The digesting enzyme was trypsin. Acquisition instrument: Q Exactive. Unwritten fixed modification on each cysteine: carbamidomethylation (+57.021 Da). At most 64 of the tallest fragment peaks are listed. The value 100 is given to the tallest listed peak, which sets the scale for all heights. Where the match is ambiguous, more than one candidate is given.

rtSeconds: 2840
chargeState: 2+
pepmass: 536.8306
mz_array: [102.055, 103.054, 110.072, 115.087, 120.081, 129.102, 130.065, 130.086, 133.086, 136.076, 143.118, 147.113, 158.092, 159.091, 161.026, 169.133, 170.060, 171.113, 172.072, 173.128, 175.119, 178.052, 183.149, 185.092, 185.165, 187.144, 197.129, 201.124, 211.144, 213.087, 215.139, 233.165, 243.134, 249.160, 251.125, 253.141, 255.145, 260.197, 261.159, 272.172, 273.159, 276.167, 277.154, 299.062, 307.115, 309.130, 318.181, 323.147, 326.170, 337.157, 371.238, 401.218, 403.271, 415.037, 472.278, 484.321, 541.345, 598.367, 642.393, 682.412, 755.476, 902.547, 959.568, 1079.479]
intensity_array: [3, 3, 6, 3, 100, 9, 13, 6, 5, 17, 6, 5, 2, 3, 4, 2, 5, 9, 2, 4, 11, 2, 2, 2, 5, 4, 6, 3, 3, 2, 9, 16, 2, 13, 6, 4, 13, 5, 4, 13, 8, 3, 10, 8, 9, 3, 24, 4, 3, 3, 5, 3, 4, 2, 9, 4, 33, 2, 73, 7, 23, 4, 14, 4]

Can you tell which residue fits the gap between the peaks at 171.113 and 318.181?
The step is 147.068; phenylalanine (F) has residue mass 147.068 and matches it.

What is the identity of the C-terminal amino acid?
Arginine (R)

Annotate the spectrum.
175.12 y1, 272.17 y2, 371.24 y3, 484.32 y4, 541.35 y5, 642.39 y6, 755.48 y7, 902.55 y8, 959.57 y9, 171.11 b2, 318.18 b3, 158.09 y1-NH3, 255.15 y2-NH3, 143.12 a2, 169.13 int. VP-CO, 187.14 int. IT-CO, 197.13 int. VP, 215.14 int. IT, 233.17 int. FI-CO, 261.16 int. FI, 120.08 immonium F

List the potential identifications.
LGFITGLVPR
P(correct): 0.99
Could also be: none close

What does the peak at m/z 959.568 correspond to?
The peak at m/z 959.568 is the ion y9, which here means the last 9 residues (GFITGLVPR), charge 1+.

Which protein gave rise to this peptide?
V-type proton ATPase subunit a (LOC104234171, A0A1U7XGE0, Nicotiana sylvestris), residues 191 to 200; the same sequence is also encoded elsewhere (other genes: 1).

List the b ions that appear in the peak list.
b2 and b3.

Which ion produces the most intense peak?
m/z: 120.081 | Ion: immonium F | Description: the immonium ion of phenylalanine